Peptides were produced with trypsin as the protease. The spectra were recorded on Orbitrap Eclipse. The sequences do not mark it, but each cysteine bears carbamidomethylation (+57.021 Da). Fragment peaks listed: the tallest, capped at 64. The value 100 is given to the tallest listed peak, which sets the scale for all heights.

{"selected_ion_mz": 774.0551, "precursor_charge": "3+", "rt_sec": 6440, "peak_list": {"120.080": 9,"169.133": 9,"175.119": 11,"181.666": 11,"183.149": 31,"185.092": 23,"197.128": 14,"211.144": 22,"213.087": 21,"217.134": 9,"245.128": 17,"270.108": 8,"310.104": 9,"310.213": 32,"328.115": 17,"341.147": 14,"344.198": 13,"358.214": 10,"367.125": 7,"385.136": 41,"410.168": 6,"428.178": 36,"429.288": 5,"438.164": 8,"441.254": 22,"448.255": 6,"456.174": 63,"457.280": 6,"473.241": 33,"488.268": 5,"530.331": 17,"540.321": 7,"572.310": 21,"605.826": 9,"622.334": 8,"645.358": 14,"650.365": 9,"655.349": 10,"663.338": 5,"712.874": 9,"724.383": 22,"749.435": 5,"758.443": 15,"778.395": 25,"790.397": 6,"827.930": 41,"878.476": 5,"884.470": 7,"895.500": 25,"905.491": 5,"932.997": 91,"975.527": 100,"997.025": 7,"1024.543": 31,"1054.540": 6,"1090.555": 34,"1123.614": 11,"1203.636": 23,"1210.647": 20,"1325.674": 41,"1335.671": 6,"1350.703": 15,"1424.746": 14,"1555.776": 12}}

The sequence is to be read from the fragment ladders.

Neutral precursor mass: 2319.143 Da, from m/z 774.0551 at charge 3+.

Reading from the C-terminal end, the y series starts at water plus a proton (19.018):
y1 175.119: +156.101 = R
y? 530.331: +355.212 = a gap (residues unknown)
y? 645.358: +115.027 = D
y? 758.443: +113.085 = L/I
y? 895.500: +137.057 = H
y? 1024.543: +129.043 = E
y? 1123.614: +99.071 = V
y? 1210.647: +87.033 = S
y? 1325.674: +115.027 = D
y? 1424.746: +99.072 = V
y? 1555.776: +131.030 = M
Intact peptide (MH+) less the final y ion: 764.37 = a gap (residues unknown)

b ions in order from the N-terminus, measured from a proton (1.007):
b2 213.087: +212.080 = perhaps D + P (order unknown)
b3 328.115: +115.028 = D
b4 385.136: +57.021 = G
b5 456.174: +71.038 = A

From b 456.174, y 1555.776 and the neutral mass: 309.21 = a gap (residues unknown)

Reading, N- to C-terminus: [212.080]DGA[309.21]MVDSVEHLD[355.212]R (unresolved stretches are given as masses). Any L could be I.

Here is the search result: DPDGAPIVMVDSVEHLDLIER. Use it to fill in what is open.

DP weighs 212.080, for the gap of 212.080.
PIV weighs 309.205, for the gap of 309.21.
LIE weighs 355.211, for the gap of 355.212.
Peptide mass: 2319.142 Da (calculated).

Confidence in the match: 99%
Fragment annotation: 175.119 y1, 530.331 y4, 645.358 y5, 758.443 y6, 895.500 y7, 448.255 y7^2, 1024.543 y8, 1123.614 y9, 1210.647 y10, 605.826 y10^2, 1325.674 y11, 663.338 y11^2, 1424.746 y12, 712.874 y12^2, 1555.776 y13, 778.395 y13^2, 827.930 y14^2, 884.470 y15^2, 932.997 y16^2, 997.025 y18^2, 1054.540 y19^2, 213.087 b2, 328.115 b3, 385.136 b4, 456.174 b5, 878.476 y7-NH3, 310.104 b3-H2O, 367.125 b4-H2O, 438.164 b5-H2O, 185.092 a2, 428.178 a5, 183.149 internal-PI-CO, 211.144 internal-PI, 270.108 internal-PDG, 310.213 internal-PIV, 341.147 internal-PDGA, 441.254 internal-PIVM, 540.321 internal-PIVMV, 655.349 internal-PIVMVD
Looks chimeric with: VPFLDPEVFAVASR/2 at m/z 773.92, with 197.128 b2, 344.198 b3, 457.280 b4, 572.310 b5, 650.365 y6, 749.435 y7, 975.527 y9, 1090.555 y10, 1203.636 y11, 1350.703 y12